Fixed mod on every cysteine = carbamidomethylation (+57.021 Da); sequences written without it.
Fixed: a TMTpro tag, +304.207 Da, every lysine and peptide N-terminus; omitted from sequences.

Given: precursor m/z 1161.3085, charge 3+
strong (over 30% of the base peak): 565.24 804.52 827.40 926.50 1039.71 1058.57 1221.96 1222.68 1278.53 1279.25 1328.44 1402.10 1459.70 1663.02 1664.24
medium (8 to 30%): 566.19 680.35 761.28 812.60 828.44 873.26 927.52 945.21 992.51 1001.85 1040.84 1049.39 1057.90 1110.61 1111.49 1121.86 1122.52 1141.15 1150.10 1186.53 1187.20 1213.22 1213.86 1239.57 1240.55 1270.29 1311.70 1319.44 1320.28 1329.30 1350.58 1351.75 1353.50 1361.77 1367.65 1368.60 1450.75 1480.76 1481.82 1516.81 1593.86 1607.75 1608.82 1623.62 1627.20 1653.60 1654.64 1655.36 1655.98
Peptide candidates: {"NNIDKLEGDH[Oxidation]QLIQEALVFDNK": "65%"}
Observed mass: 3480.904 Da
Assigned peaks: y2+ (565.24), y3+ (680.35), y4+ (827.40), y5+ (926.50), y6+ (1039.71), y7+ (1110.61), y8+ (1239.57), y9+ (1367.65), y10+ (1480.76), y11+ (1593.86), b4+ (761.28), b9+ (1607.75), b9++ (804.52), b11++ (945.21), b12++ (1001.85), b13++ (1058.57), b15++ (1186.53), b16++ (1221.96), b17++ (1278.53), b18++ (1328.44), b19++ (1402.10), b20++ (1459.70), b12-H2O++ (992.51), b16-H2O++ (1213.22), b18-H2O++ (1319.44), y2+ 13C (566.19), y4+ 13C (828.44), y5+ 13C (927.52), y6+ 13C (1040.84), y7+ 13C (1111.49), y8+ 13C (1240.55), y9+ 13C (1368.60), y10+ 13C (1481.82), b9+ 13C (1608.82)

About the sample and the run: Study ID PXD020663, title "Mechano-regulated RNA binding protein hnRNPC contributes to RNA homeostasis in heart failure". Species: Homo sapiens. Protease: trypsin. Which instrument and fragmentation? Orbitrap Fusion Lumos and CID. Fragment masses are of low resolution, good to about 0.5 m/z.